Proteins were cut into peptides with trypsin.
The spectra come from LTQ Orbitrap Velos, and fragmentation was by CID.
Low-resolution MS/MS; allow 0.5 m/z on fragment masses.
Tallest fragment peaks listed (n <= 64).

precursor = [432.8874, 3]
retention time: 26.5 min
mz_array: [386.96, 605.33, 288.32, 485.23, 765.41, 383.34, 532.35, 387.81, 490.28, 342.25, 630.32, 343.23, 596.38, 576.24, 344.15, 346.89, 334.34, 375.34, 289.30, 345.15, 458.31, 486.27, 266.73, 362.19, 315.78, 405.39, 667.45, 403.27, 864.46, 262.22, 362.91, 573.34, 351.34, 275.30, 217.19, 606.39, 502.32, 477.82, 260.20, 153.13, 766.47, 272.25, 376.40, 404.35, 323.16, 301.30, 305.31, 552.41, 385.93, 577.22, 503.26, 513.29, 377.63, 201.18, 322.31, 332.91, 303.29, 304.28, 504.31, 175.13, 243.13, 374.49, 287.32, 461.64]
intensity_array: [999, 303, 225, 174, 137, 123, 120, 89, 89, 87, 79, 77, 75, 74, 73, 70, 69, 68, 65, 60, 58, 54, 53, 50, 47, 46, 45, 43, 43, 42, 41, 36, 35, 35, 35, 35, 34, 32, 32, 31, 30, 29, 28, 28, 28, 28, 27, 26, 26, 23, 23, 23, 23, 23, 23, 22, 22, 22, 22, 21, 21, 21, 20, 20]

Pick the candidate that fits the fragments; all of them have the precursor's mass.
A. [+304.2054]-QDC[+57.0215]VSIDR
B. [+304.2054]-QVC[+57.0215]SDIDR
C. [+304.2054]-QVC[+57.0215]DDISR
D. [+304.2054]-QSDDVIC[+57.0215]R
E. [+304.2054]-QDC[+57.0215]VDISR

Choice C, [+304.2054]-QVC[+57.0215]DDISR. Ion matches (b and y): 5 for A, 8 for B, 10 for C, 2 for D and 5 for E.

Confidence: 99%
Fragment ions: 175.13 is y1, 262.22 is y2, 303.29 is y5 2+, 375.34 is y3, 383.34 is y6 2+, 490.28 is y4, 532.35 is b2, 605.33 is y5, 606.39 is y5 13C, 765.41 is y6, 766.47 is y6 13C, 864.46 is y7